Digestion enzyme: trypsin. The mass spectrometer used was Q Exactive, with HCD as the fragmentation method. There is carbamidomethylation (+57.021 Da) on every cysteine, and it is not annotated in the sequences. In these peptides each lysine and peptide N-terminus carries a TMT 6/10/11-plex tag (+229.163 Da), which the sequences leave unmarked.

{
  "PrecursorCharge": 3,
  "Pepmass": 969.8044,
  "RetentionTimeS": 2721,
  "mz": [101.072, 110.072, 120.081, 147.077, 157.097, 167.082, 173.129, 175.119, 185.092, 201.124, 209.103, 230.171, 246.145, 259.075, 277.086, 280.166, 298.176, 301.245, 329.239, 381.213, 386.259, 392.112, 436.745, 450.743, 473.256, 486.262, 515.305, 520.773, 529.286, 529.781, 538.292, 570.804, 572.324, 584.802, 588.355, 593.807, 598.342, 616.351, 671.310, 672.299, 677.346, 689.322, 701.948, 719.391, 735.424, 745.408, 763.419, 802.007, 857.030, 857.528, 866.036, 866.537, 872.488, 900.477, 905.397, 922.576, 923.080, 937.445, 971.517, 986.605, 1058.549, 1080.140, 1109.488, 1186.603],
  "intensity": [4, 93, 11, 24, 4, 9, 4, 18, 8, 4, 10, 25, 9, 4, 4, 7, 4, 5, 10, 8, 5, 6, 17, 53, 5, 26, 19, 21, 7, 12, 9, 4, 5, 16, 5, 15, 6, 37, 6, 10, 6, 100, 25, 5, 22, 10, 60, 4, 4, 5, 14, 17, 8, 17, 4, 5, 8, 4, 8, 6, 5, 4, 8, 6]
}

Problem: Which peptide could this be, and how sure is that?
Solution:
1. VGETFHASQPSLTVDGFTDPSNSER (prob. 0.99)

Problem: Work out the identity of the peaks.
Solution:
* 689.322 = y6
* 110.072 = imm H
* 763.419 = b5
* 450.743 = b6^2+
* 616.351 = b4
* 486.262 = b7^2+
* 230.171 = whole tag
* 735.424 = a5
* 520.773 = b8-H2O^2+
* 515.305 = b3
* 175.119 = y1
* 900.477 = b6
* 584.802 = b9-H2O^2+
* 593.807 = b9^2+
* 529.781 = b8^2+
* 120.081 = imm F
* 209.103 = internal-HA
* 329.239 = b1
* 672.299 = y6-NH3
* 745.408 = b5-H2O
* 167.082 = internal-PS-H2O
* 971.517 = b7
* 872.488 = a6
* 1109.488 = y10
* 185.092 = internal-PS
* 280.166 = internal-PSL-H2O
* 671.310 = y6-H2O
* 598.342 = b4-H2O
* 1186.603 = b9
* 301.245 = a1
* 386.259 = b2
* 1058.549 = b8
* 588.355 = a4
* 101.072 = imm Q
* 298.176 = internal-PSL
* 173.129 = internal-SL-CO
* 201.124 = internal-SL
* 157.097 = internal-PS-CO
* 905.397 = y8

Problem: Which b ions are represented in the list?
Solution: b1, b2, b3, b4, b5, b6, b7, b8 and b9.

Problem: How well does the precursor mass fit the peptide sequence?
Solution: Calc. m/z 969.8035, error +1.0 ppm.